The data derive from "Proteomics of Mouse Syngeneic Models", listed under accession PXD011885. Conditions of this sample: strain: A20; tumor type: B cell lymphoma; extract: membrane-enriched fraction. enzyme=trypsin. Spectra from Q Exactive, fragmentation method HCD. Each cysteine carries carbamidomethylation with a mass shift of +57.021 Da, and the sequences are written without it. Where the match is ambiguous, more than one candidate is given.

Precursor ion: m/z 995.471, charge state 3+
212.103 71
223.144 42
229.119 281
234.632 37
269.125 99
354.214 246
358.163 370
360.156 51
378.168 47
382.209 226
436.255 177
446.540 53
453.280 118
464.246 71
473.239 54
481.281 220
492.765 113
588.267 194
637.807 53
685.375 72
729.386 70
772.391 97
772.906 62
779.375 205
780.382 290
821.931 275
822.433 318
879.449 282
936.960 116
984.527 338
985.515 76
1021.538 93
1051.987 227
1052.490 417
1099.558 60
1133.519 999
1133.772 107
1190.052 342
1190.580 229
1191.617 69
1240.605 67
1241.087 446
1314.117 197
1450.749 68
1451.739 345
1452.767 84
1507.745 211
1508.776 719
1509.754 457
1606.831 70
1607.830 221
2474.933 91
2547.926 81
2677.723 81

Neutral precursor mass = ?
(m/z − 1.00728) × 3 = 2983.391 Da.

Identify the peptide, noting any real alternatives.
{"DLEFTIYDDDDVSPFLDGLEERPQR": "confident, 99%"}

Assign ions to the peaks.
y_5+: 685.375
y_7++ +LE: 464.246
y_8+ +G: 984.527
y_8++: 492.765
y_9+ +D: 1099.558
y_13++: 772.391
y_14++ +V: 821.931
y_15++ +D: 879.449
y_16++ +D: 936.960
y_18++ +DD: 1051.987
y_19++ +Y: 1133.519
y_20++ +I: 1190.052
y_21++ +T: 1240.605
y_22++ +F: 1314.117
b_2+ +DL: 229.119
b_3+ +E: 358.163
b_5-H2O+: 588.267
internal-EFT-H2O: 360.156
internal-EFT: 378.168
internal-PFLD: 473.239
y_14++ isotope: 822.433
y_18++ isotope: 1052.490